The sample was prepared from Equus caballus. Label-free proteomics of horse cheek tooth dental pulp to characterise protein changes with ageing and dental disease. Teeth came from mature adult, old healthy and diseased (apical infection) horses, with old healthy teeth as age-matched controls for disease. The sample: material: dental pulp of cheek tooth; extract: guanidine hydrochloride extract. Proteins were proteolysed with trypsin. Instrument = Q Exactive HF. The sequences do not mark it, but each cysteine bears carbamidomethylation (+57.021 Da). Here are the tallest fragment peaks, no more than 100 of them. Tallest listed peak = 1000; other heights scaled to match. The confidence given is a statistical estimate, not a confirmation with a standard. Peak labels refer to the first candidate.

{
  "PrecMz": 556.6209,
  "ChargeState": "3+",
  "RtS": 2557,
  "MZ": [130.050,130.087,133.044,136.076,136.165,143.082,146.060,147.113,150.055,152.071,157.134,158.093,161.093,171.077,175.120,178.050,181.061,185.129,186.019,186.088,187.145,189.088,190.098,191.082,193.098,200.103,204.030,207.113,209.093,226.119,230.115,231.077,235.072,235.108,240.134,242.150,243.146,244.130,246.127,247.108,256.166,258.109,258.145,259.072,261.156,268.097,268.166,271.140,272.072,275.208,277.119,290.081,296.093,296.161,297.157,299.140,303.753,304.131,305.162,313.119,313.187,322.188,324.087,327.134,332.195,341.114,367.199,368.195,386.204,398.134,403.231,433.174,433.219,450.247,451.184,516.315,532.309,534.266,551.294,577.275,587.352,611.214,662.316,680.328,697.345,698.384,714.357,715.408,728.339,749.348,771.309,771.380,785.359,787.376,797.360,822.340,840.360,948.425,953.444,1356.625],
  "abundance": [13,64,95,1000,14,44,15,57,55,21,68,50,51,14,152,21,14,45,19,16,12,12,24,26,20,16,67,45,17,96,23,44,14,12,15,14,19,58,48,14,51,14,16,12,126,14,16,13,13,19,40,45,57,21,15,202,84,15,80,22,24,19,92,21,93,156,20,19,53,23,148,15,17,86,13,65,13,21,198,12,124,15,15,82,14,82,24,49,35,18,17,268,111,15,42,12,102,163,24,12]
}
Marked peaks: 403.231 y4 | 261.156 y2 | 587.352 y6 | 840.360 b7 | 133.044 imm. C(cam) | 332.195 y3 | 698.384 y7-NH3 | 680.328 b6 | 516.315 y5 | 130.087 y1-NH3 | 244.130 y2-NH3 | 147.113 y1 | 386.204 b4-H2O | 256.166 int. AIA | 715.408 y7 | 953.444 b8 | 313.187 int. IQA | 243.146 y2-H2O | 662.316 b6-H2O | 451.184 int. SSFE | 822.340 b7-H2O
ID: KTSSFECIQAIAANK (0.99)
Formula: C71H118N20O24S
Mass error: +3.6 ppm
Matched intensity: 24%
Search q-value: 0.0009
Precursor neutral mass: 1666.841 Da